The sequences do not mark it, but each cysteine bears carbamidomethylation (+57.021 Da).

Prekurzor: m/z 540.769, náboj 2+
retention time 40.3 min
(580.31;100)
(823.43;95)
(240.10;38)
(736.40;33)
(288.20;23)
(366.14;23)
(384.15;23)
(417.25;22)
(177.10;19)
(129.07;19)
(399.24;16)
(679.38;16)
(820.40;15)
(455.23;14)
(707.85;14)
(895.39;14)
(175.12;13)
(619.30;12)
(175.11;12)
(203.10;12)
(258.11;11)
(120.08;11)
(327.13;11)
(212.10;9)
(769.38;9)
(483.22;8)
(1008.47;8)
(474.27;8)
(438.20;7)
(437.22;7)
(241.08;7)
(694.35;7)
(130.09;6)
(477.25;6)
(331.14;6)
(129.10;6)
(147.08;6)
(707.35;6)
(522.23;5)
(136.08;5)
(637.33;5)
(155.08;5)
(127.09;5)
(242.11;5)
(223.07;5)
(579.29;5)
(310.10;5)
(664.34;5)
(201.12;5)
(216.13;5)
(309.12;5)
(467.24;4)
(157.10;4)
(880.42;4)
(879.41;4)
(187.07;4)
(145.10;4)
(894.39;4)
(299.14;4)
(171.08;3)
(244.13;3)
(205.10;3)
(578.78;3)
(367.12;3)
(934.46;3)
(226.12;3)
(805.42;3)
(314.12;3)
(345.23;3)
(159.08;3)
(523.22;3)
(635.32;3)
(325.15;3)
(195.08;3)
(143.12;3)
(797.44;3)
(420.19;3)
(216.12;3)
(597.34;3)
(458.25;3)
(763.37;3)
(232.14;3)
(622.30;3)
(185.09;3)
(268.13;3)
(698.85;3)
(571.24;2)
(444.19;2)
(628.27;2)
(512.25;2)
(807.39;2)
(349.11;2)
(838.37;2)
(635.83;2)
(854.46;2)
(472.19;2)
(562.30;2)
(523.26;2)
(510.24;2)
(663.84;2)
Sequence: EQSGVYELR (almost certain)
Mods: none
Formula: C46H73N13O17
Theoretical neutral mass: 1079.5247 Da
Protein: Angiopoietin-related protein 6 (ANGPTL6, Q8NI99)
Organism: Homo sapiens
Specificity: one end was not made by the enzyme
Order not fixed by the main ion series: E1-Q2
What each peak is:
ion	m/z
y(4)	580.31
y(7)	823.43
b(2)-H2O	240.10
y(6)	736.40
y(2)	288.20
b(4)-H2O	384.15
y(3)	417.25
y(3)-H2O	399.24
y(5)	679.38
y(1)	175.12
b(2)	258.11
b(3)-H2O	327.13
b(5)-H2O	483.22
b(2)-NH3	241.08
internal GV-CO	129.10
imm(Y)	136.08
y(8)-H2O++	467.24
internal GV	157.10
internal SGV	244.13
y(8)-NH3	934.46
internal SGV-H2O	226.12
y(7)-H2O	805.42
y(4)-H2O	562.30

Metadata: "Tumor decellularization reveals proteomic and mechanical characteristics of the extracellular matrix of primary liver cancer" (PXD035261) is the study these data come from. Species: Homo sapiens. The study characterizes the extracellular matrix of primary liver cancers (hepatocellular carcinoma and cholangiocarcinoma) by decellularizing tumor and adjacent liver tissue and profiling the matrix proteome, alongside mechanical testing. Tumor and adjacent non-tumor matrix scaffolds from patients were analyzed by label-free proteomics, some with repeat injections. Proteins were digested with trypsin. MS instrument: Orbitrap Fusion Lumos | fragmentation: HCD.